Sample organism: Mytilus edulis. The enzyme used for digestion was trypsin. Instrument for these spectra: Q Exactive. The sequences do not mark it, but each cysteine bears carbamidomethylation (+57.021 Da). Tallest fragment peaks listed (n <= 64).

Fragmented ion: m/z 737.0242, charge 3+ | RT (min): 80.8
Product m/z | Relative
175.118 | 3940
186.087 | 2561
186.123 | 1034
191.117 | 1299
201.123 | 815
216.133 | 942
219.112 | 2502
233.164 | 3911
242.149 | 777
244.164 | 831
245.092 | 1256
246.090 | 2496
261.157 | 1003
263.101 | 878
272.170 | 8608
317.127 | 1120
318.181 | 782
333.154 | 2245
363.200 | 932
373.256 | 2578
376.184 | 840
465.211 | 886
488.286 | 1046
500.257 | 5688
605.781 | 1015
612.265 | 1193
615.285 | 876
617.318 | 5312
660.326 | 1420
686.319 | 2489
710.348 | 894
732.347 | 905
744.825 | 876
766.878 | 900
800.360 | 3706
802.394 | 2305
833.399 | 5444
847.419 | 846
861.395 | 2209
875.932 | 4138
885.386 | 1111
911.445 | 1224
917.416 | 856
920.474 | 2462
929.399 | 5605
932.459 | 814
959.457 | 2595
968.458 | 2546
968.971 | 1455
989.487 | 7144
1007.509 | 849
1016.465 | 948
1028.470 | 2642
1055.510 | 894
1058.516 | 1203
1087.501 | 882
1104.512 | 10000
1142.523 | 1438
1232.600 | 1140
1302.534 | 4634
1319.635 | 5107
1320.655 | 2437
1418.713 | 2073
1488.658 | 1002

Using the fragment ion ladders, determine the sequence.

Since the precursor at m/z 737.0242 has charge 3+, its neutral mass is 2208.051 Da.

y series, C-terminal residue first, counted from water plus a proton (19.018):
y1 175.118: +156.100 = R
y3 373.256: +198.138 = maybe V + V
y4 488.286: +115.030 = D
y5 617.318: +129.032 = E
y6 732.347: +115.029 = D
y7 833.399: +101.052 = T
y8 932.459: +99.060 = V
y9 989.487: +57.028 = G
y10 1104.512: +115.025 = maybe D
y11 1232.600: +128.088 = K
y12 1319.635: +87.035 = S
y13 1418.713: +99.078 = V
From the final y ion to the whole peptide (MH+): 790.35 = a gap, left open

Together the steps give [gap 790.35]VSK[gap 115.025]GVTDED[gap 198.138]R, with each open stretch written as its mass.

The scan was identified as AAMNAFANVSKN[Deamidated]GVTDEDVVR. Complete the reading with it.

790.35 = AAMNAFAN (calculated 790.343)
115.025 = N[Deamidated] (calculated 115.027)
198.138 = VV (calculated 198.137)
Peptide mass: 2208.048 Da (calculated).

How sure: 99%
Assigned peaks: 175.12 = y(1) | 186.09 = NA internal | 191.12 = AF-CO internal | 201.12 = VT internal | 216.13 = SK internal | 219.11 = AF internal | 246.09 = MN internal | 317.13 = AMN internal | 333.15 = NAF internal | 373.26 = y(3) | 488.29 = y(4) | 617.32 = y(5) | 660.33 = y(12)^2 | 732.35 = y(6) | 766.88 = y(14)^2 | 802.39 = y(15)^2 | 833.40 = y(7) | 861.40 = b(17)^2 | 875.93 = y(16)^2 | 911.45 = y(17)^2 | 932.46 = y(8) | 959.46 = b(10)-H2O | 968.46 = b(19)^2 | 989.49 = y(9) | 1087.50 = y(10)-NH3 | 1104.51 = y(10) | 1232.60 = y(11) | 1319.64 = y(12) | 1418.71 = y(13)